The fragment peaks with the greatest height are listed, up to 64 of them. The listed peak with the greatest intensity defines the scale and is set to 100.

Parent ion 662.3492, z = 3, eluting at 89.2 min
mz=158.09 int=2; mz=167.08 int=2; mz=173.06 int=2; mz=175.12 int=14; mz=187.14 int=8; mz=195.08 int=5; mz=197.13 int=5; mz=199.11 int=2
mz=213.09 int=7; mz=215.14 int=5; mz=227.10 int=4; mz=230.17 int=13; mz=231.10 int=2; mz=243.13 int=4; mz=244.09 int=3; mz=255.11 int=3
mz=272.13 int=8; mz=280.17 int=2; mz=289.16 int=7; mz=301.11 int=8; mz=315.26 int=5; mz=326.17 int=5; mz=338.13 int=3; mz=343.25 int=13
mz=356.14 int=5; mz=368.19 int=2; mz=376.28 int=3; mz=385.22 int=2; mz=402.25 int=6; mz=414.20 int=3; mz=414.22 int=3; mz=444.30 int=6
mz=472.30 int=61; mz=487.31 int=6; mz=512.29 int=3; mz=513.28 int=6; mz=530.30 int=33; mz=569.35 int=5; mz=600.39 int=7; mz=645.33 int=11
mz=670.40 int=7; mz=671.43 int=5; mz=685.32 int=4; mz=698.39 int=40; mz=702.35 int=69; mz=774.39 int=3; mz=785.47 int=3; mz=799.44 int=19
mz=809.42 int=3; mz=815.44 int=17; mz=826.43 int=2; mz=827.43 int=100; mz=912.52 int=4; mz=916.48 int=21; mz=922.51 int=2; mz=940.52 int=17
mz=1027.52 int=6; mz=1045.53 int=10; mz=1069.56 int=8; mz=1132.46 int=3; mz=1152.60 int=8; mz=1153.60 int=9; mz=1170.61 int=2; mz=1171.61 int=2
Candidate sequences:
1. [+229.1629]-LEPEEIETLGDQINR (confidence 99%)
Theoretical neutral mass: 1984.0316 Da
Matched intensity: 92%
Backbone bonds with an ion: 14 of 14
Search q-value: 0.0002
Organism: Drosophila melanogaster
Precursor neutral mass: 1984.026 Da
Order not fixed by the main ion series: none
Ions assigned: 158.09 y1-NH3, 173.06 int GD, 175.12 y1, 187.14 int TL-CO, 197.13 int TL-H2O, 199.11 int EP-CO, 213.09 int ET-H2O, 215.14 int TL, 227.10 int EP, 230.17 whole tag, 231.10 int ET, 243.13 int EI, 244.09 int DQ, 272.13 y2-NH3, 289.16 y2, 301.11 int GDQ, 315.26 a1, 338.13 int EPE-H2O, 343.25 b1, 356.14 int EPE, 385.22 y3-NH3, 402.25 y3, 414.20 int LGDQ, 444.30 a2, 472.30 b2, 512.29 y4-H2O, 513.28 y4-NH3, 530.30 y4, 569.35 b3, 645.33 y5, 670.40 a4, 685.32 y6-NH3, 698.39 b4, 702.35 y6, 799.44 a5, 809.42 b5-H2O, 815.44 y7, 827.43 b5, 912.52 a6, 916.48 y8, 922.51 b6-H2O, 940.52 b6, 1027.52 y9-H2O, 1045.53 y9, 1069.56 b7, 1152.60 b8-H2O, 1153.60 b8-H2O M+1, 1170.61 b8, 1171.61 b8 M+1

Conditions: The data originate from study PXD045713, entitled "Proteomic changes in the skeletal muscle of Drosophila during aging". The specimen is from Drosophila melanogaster. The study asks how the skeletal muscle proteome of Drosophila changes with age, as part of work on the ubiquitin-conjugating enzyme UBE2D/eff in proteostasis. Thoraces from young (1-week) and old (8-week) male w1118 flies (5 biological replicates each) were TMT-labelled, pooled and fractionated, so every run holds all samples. Experimental condition: run type: fraction series; strain: w1118; material: thorax (skeletal muscle), male; mixed conditions: age 1 week and 8 weeks; fraction: 1. The digest was prepared with trypsin. Instrument: Orbitrap Fusion, HCD.